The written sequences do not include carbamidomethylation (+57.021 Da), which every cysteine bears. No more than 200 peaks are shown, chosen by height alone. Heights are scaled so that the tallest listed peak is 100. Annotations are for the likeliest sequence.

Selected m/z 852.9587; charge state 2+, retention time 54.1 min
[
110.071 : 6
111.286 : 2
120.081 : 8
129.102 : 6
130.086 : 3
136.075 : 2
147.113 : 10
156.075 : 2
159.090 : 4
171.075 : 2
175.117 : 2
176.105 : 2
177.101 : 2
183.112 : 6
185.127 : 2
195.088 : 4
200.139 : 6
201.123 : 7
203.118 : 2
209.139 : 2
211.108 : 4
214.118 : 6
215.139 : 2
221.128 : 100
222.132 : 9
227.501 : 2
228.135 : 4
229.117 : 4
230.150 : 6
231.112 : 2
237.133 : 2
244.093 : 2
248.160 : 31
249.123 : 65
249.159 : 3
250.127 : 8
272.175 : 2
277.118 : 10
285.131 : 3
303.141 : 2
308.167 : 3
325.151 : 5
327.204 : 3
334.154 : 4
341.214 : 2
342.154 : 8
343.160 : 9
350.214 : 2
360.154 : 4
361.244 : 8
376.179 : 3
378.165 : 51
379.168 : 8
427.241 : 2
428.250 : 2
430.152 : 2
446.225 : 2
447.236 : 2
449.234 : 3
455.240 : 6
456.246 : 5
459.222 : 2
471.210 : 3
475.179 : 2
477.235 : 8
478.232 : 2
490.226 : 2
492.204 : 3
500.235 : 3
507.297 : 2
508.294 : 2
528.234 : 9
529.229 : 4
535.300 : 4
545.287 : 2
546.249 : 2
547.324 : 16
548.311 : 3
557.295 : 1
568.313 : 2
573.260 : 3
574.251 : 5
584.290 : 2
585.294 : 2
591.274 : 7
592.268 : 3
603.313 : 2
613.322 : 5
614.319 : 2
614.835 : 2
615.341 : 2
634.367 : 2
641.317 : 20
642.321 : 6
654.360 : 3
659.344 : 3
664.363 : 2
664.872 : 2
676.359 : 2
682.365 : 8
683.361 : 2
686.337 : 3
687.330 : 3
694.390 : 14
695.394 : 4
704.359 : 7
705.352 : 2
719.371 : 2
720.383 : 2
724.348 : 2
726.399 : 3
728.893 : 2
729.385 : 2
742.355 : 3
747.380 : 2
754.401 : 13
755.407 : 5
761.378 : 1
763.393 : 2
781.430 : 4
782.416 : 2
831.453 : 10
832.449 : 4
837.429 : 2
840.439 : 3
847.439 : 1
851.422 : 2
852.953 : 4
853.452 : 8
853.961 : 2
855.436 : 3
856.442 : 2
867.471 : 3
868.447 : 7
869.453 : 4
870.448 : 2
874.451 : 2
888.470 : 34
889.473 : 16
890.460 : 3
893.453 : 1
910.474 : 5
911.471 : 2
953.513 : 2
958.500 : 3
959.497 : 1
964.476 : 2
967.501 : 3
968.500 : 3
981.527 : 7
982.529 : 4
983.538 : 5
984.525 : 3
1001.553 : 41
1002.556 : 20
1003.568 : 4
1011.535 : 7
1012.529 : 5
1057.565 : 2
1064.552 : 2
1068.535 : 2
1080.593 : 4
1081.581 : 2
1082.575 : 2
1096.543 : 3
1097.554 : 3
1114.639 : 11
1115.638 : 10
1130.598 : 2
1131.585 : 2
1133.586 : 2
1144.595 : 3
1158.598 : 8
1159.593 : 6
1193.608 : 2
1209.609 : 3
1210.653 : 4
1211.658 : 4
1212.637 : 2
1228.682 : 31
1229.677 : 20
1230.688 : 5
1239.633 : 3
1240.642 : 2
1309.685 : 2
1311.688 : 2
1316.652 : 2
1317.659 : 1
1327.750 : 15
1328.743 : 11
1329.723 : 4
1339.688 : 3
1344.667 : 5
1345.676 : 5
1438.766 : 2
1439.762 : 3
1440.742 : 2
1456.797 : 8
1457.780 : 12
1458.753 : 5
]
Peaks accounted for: 147.11 is y1 +K; 248.16 is y2 +T; 361.24 is y3 +I; 547.32 is y4 +W; 694.39 is y5 +F; 831.45 is y6 +H; 888.47 is y7 +G; 1001.55 is y8 +L; 1114.64 is y9 +I; 1228.68 is y10 +N; 1327.75 is y11 +V; 1456.80 is y12 +E; 728.89 is y12++; 249.12 is b2 +TF; 378.17 is b3 +E; 477.24 is b4 +V; 591.27 is b5 +N; 704.36 is b6 +I; 1011.54 is b9 +LGH; 1158.60 is b10 +F; 1344.67 is b11 +W; 729.39 is b12++ +I; 129.10 is y1-H2O; 130.09 is y1-NH3; 230.15 is y2-H2O; 983.54 is y8-H2O; 984.53 is y8-NH3; 231.11 is b2-H2O; 360.15 is b3-H2O; 459.22 is b4-H2O; 573.26 is b5-H2O; 574.25 is b5-NH3; 687.33 is b6-NH3; 1440.74 is b12-NH3; 221.13 is a2; 1130.60 is a10; 852.95 is parent++; 195.09 is int GH; 200.14 is int NI-CO; 201.12 is int EV-CO; 211.11 is int EV-H2O; 214.12 is int VN; 215.14 is int IT; 228.14 is int NI; 229.12 is int EV; 277.12 is int FE; 325.15 is int EVN-H2O; 327.20 is int VNI; 334.15 is int FW; 342.15 is int GHF; 343.16 is int EVN; 447.24 is int FWI; 455.24 is int LGHF; 456.25 is int EVNI; 471.21 is int HFW; 490.23 is int FEVN; 528.23 is int GHFW; 110.07 is Imm-H; 120.08 is Imm-F; 159.09 is Imm-W; 222.13 is a2 13C; 250.13 is b2 13C; 379.17 is b3 13C; 695.39 is y5 13C; 832.45 is y6 13C; 889.47 is y7 13C; 1002.56 is y8 13C; 1003.57 is y8 13C2; 1115.64 is y9 13C; 1159.59 is b10 13C; 1229.68 is y10 13C; 1230.69 is y10 13C2; 1328.74 is y11 13C; 1345.68 is b11 13C
Peptide matches:
1) TFEVNILGHFWITK (confidence 99%)
Modifications: none | Molecular formula: C83H121N19O20 | Explained intensity: 68% | Bonds covered: 12 of 13 | Organism: Bos taurus | Residues whose order the peaks leave open: T1-F2

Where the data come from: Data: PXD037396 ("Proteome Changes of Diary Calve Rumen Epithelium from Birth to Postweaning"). Species of origin: Bos taurus. Sample details: strain: Holstein; material: rumen epithelium. Cleaved with trypsin. Acquisition details: instrument Q Exactive HF, fragmentation HCD.